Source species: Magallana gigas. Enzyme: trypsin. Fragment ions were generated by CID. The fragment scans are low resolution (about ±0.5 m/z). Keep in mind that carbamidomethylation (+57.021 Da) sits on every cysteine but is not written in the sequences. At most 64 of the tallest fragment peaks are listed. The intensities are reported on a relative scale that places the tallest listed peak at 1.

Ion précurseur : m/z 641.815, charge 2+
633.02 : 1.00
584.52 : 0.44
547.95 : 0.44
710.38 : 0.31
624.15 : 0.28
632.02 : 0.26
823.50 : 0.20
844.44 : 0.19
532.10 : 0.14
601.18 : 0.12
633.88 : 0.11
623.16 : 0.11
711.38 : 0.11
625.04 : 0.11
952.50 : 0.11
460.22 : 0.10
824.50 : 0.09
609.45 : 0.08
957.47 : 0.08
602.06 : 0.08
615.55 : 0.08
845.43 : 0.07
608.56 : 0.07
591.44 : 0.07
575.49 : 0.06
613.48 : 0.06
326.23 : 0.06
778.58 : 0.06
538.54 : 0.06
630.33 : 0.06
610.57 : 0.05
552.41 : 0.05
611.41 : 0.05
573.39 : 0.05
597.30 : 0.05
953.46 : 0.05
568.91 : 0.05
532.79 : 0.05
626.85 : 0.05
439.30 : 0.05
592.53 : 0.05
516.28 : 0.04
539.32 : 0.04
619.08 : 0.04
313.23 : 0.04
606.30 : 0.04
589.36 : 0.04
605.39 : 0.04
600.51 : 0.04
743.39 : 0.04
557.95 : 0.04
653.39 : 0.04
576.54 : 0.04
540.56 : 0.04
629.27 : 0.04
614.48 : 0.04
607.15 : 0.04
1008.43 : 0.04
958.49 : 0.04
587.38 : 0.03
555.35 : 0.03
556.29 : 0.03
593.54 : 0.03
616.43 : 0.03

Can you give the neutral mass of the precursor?
1281.615 Da, calculated as (m/z − 1.00728) × 2.

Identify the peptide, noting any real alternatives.
DSQELGTNYKK
Match confidence: very strong, 99%

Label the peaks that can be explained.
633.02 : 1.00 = p-H2O(2+)
584.52 : 0.44 = y10(2+)
547.95 : 0.44 = unassigned
710.38 : 0.31 = y6
624.15 : 0.28 = unassigned
632.02 : 0.26 = unassigned
823.50 : 0.20 = y7
844.44 : 0.19 = unassigned
532.10 : 0.14 = unassigned
601.18 : 0.12 = unassigned
633.88 : 0.11 = unassigned
623.16 : 0.11 = unassigned
711.38 : 0.11 = y6+i
625.04 : 0.11 = unassigned
952.50 : 0.11 = y8
460.22 : 0.10 = b4
824.50 : 0.09 = y7+i
609.45 : 0.08 = unassigned
957.47 : 0.08 = unassigned
602.06 : 0.08 = unassigned
615.55 : 0.08 = unassigned
845.43 : 0.07 = b8
608.56 : 0.07 = unassigned
591.44 : 0.07 = unassigned
575.49 : 0.06 = unassigned
613.48 : 0.06 = unassigned
326.23 : 0.06 = unassigned
778.58 : 0.06 = unassigned
538.54 : 0.06 = unassigned
630.33 : 0.06 = b6
610.57 : 0.05 = unassigned
552.41 : 0.05 = y4
611.41 : 0.05 = unassigned
573.39 : 0.05 = b5
597.30 : 0.05 = unassigned
953.46 : 0.05 = y8+i
568.91 : 0.05 = unassigned
532.79 : 0.05 = unassigned
626.85 : 0.05 = unassigned
439.30 : 0.05 = unassigned
592.53 : 0.05 = unassigned
516.28 : 0.04 = unassigned
539.32 : 0.04 = unassigned
619.08 : 0.04 = unassigned
313.23 : 0.04 = b3-H2O
606.30 : 0.04 = unassigned
589.36 : 0.04 = unassigned
605.39 : 0.04 = unassigned
600.51 : 0.04 = unassigned
743.39 : 0.04 = unassigned
557.95 : 0.04 = unassigned
653.39 : 0.04 = y5
576.54 : 0.04 = unassigned
540.56 : 0.04 = unassigned
629.27 : 0.04 = unassigned
614.48 : 0.04 = unassigned
607.15 : 0.04 = unassigned
1008.43 : 0.04 = b9
958.49 : 0.04 = unassigned
587.38 : 0.03 = unassigned
555.35 : 0.03 = b5-H2O
556.29 : 0.03 = unassigned
593.54 : 0.03 = unassigned
616.43 : 0.03 = unassigned

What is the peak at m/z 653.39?
What appears at m/z 653.39 is y5, namely the last 5 residues (TNYKK), charge 1+.

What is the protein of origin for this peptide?
ribose-5-phosphate isomerase (A0A8W8KSF1), residues 158 to 168 (shared; other genes: 2).

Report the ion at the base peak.
m/z 633.02 is labelled p-H2O(2+), which refers to the whole peptide after loss of water.

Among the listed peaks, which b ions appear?
b4, b5, b6, b8 and b9.